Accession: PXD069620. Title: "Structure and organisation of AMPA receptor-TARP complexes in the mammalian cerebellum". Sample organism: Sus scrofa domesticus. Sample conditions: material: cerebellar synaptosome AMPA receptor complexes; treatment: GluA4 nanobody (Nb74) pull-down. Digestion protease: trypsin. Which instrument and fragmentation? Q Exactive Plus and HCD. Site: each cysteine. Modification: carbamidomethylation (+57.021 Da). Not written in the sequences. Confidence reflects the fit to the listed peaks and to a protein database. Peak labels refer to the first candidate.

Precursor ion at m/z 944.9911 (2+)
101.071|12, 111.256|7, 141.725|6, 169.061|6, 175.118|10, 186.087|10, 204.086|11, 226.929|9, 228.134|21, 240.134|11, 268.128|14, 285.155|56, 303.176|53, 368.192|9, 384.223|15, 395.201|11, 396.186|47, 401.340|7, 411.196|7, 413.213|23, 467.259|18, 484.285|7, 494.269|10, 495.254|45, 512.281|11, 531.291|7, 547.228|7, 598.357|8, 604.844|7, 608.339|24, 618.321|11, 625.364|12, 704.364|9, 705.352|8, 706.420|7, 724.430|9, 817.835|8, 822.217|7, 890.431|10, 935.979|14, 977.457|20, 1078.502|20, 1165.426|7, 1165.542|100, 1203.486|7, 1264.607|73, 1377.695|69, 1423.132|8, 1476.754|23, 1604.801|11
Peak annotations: 175.118 y1 +R; 303.176 y3 +GA; 531.291 y5 +LD; 618.321 y6 +S; 705.352 y7 +S; 890.431 y9 +NA; 977.457 y10 +S; 1078.502 y11 +T; 1165.542 y12 +S; 1264.607 y13 +V; 1377.695 y14 +L; 1476.754 y15 +V; 1604.801 y16 +Q; 186.087 b2 +QG; 285.155 b3 +V; 413.213 b4 +Q; 512.281 b5 +V; 625.364 b6 +L; 724.430 b7 +V; 169.061 b2-NH3; 268.128 b3-NH3; 395.201 b4-H2O; 396.186 b4-NH3; 494.269 b5-H2O; 495.254 b5-NH3; 608.339 b6-NH3; 706.420 b7-H2O; 101.071 a1; 484.285 a5; 935.979 precursor-H2O++; 228.134 internal VQ; 384.223 internal GVQV
Likeliest peptide: QGVQVLVSTSNASSLDGAR, probability 99%
Formula: C77H133N25O30; Precursor mass error: +1.4 ppm; Matched intensity: 83%; Backbone bonds with an ion: 14 of 18; Observed mass: 1887.968 Da; Residues whose order the peaks leave open: Q1-G2, N11-A12, L15-D16, G17-A18